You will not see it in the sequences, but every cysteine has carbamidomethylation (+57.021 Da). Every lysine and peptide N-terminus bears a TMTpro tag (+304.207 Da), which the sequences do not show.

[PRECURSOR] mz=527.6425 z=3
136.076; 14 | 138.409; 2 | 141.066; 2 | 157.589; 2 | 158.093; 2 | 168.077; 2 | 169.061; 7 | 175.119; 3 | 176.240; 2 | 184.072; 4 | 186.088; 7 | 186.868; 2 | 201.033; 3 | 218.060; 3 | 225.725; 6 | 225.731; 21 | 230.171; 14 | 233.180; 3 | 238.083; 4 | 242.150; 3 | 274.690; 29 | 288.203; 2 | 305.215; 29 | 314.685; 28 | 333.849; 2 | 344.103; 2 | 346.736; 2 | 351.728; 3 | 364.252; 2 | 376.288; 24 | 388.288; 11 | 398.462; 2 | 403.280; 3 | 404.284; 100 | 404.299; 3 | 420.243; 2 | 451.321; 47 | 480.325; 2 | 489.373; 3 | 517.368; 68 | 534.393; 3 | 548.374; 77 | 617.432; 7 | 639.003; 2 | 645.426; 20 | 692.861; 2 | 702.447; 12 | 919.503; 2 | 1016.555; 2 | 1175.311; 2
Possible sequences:
- VIQGCGNPK | 99%
Modified residues: only the fixed ones | Precursor error: +3.5 ppm | Backbone bonds with an ion: 7 of 8 | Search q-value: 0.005 | Organism: Rattus norvegicus
Marked peaks: 451.321 = y1, 548.374 = y2, 274.690 = y2(2+), 404.284 = b1, 517.368 = b2, 645.426 = b3, 702.447 = b4, 919.503 = b6, 376.288 = a1, 489.373 = a2, 617.432 = a3, 158.093 = int(QG-28), 186.088 = int(QG), 218.060 = int(GC), 242.150 = int(IQ), 305.215 = cleaved tag

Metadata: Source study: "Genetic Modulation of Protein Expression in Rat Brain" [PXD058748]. The material is from Rattus norvegicus. Protease used: trypsin. Instrument used: Orbitrap Fusion. Fragmentation used: HCD.